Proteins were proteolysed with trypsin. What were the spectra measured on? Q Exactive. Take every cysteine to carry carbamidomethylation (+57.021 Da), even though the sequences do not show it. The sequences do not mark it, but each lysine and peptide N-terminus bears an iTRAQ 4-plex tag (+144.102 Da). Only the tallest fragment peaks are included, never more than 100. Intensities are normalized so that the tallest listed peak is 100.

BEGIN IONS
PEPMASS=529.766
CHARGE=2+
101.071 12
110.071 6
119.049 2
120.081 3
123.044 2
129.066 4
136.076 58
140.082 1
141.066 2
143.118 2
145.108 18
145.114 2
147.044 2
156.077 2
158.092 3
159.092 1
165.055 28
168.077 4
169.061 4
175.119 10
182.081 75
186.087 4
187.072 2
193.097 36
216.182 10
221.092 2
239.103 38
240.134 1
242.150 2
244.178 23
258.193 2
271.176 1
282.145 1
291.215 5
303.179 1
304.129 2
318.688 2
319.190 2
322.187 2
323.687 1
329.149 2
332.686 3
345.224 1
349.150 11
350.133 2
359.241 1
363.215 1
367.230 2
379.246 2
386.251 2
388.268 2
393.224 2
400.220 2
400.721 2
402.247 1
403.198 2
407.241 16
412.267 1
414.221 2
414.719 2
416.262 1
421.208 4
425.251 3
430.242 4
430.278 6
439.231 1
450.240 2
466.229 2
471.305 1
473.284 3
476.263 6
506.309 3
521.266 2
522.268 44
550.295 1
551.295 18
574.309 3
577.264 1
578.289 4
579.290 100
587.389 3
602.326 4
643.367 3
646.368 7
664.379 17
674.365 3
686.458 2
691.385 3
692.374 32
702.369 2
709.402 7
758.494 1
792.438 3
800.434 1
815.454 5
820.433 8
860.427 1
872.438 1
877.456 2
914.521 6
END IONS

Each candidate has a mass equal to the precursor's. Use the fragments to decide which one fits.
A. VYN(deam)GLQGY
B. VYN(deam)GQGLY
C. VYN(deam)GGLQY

The answer is A. Matches (b and y ions) = 9 for A, 6 for B and 6 for C.

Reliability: 99%
Peak labels: y1+ 182.081 | y2+ 239.103 | b1+ 244.178 | b2+ 407.241 | b3+ 522.268 | b4+ 579.290 | b5+ 692.374 | b6+ 820.433 | b7+ 877.456 | y2-H2O+ 221.092 | y3-H2O+ 349.150 | y3-NH3+ 350.133 | b5-H2O+ 674.365 | b7-NH3+ 860.427 | a1+ 216.182 | a2+ 379.246 | a4+ 551.295 | a5+ 664.379 | a6+ 792.438 | QG-CO internal 158.092 | QG internal 186.087 | LQ internal 242.150 | imm(Q) 101.071 | imm(Y) 136.076 | tag ion 145.108